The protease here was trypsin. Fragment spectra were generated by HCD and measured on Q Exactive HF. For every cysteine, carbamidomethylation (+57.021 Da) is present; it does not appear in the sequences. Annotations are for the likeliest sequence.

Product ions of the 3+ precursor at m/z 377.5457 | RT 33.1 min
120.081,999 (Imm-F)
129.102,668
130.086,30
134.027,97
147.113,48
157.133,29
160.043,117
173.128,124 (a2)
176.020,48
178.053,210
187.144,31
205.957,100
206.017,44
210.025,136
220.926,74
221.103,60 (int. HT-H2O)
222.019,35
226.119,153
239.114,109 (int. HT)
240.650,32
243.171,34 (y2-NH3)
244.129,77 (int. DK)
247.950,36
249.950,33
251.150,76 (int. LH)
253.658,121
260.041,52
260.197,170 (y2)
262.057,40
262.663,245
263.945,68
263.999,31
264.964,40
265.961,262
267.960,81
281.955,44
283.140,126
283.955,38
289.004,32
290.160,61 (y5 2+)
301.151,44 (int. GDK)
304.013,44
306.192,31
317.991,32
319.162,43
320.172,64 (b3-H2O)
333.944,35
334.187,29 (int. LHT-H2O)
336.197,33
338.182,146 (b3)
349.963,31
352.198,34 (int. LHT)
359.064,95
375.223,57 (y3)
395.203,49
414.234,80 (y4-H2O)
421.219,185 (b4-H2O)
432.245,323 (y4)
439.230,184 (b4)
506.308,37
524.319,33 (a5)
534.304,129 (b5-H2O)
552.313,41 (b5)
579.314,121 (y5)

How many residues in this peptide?
10 residues long.

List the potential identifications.
SLHTLFGDKL
P(correct): 99%

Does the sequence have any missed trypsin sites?
The sequence shows 1: after K9.

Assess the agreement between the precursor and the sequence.
The m/z calculates to 377.5450, so the error is +1.9 ppm.